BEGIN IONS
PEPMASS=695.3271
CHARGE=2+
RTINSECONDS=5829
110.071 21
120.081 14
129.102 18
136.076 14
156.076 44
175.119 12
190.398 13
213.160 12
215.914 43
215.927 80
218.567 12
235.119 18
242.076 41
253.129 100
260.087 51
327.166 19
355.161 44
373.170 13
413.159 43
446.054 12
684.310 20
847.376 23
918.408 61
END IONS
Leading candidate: DGSIVAYSAIC(cam)PH
Confidence: 0.99
Mods: carbamidomethylation on C11
Formula: C60H92N16O20S
Bonds covered: 8 of 12
Residues the ladder does not order: D1-S3, S8-I10
Fragment assignments: 156.076 y1, 253.129 y2, 413.159 y3, 684.310 y6, 847.376 y7, 918.408 y8, 260.087 b3, 373.170 b4, 235.119 y2-H2O, 242.076 b3-H2O, 355.161 b4-H2O, 213.160 int IV, 110.071 immonium H, 136.076 immonium Y

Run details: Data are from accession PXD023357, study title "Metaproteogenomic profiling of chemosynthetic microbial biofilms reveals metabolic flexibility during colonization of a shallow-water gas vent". The sample was digested using trypsin.